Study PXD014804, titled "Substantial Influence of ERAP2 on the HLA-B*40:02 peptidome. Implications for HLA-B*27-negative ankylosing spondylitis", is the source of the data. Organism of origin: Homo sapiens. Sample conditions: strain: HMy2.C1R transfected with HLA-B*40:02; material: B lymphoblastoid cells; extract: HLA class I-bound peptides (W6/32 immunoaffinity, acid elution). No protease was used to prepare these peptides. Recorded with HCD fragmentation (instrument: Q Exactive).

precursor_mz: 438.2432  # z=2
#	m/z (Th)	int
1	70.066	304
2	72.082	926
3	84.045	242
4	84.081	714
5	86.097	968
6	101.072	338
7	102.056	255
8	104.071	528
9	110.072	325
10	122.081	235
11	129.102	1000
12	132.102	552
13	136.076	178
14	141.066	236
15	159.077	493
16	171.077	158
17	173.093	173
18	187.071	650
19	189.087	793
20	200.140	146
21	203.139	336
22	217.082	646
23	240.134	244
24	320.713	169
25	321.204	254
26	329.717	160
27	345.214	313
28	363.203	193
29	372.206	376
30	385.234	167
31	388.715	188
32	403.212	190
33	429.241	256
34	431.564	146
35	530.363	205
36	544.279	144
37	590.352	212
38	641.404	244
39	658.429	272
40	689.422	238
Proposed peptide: GEVEKKSV (80%)
Fragment assignments: imm V 72.082; imm K-NH3 84.081; b2 187.071; a2 159.077; y6++ 345.214; prec-H2O++ 429.241; imm E 102.056; imm E-H2O 84.045; y6 689.422; y5 590.352